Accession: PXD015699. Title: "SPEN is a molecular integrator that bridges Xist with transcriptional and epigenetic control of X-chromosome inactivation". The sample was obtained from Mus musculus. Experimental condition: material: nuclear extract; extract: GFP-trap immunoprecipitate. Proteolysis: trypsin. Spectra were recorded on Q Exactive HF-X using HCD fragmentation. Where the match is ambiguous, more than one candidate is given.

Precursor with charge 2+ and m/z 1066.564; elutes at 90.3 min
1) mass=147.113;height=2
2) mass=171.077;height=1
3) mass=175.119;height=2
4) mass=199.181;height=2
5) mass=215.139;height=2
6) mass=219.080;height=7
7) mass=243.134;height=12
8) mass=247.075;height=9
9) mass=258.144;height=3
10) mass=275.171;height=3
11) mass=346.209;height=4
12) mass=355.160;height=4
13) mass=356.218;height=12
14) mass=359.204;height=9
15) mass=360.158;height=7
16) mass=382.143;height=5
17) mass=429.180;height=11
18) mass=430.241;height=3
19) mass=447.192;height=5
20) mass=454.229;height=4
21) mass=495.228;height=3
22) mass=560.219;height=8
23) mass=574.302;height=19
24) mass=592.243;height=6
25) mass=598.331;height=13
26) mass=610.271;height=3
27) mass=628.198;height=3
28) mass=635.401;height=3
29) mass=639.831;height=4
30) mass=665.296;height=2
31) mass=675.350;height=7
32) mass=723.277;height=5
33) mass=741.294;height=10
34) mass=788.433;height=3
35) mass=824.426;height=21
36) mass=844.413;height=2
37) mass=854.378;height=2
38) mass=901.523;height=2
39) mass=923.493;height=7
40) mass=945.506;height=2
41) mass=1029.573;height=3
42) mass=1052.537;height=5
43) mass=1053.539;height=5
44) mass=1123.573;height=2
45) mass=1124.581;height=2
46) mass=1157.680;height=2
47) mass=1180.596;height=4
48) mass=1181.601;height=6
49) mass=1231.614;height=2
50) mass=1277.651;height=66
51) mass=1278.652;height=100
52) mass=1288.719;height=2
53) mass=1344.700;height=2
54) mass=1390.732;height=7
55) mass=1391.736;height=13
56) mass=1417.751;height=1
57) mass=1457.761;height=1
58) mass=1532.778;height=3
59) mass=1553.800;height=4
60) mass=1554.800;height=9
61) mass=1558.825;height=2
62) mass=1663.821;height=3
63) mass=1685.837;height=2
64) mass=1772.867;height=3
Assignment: LELIMDEMKQILTPMAQK
Match probability: 99%
PTMs: none | Molecular formula: C93H162N22O28S3 | Calculated monoisotopic mass: 2131.1091 Da | Bond coverage: 15 of 17
Ions assigned: y1 (147.113); a2 (215.139); b2 (243.134); y2-17 (258.144); y2 (275.171); y3 (346.209); b3 (356.218); y5 (574.302); y6 (675.350); y7 (788.433); b7 (844.413); y8 (901.523); y16^2+ (945.506); y9 (1029.573); y10 (1157.680); b10 (1231.614); y11 (1288.719); b11 (1344.700); y12 (1417.751); b12 (1457.761); y13 (1532.778); b13 (1558.825); y14 (1663.821)
Probable co-eluting peptide: DMISMYLPGAEVPEPAAPSR, 2+, precursor 1066.01. Ions: y1 (175.119); b2 (247.075); y3 (359.204); b3 (360.158); y4 (430.241); b4 (447.192); y6 (598.331); b6 (741.294); y8 (824.426); b7 (854.378); y9 (923.493); y10 (1052.537); y11 (1123.573); y12 (1180.596); y13 (1277.651); y14 (1390.732); y15 (1553.800)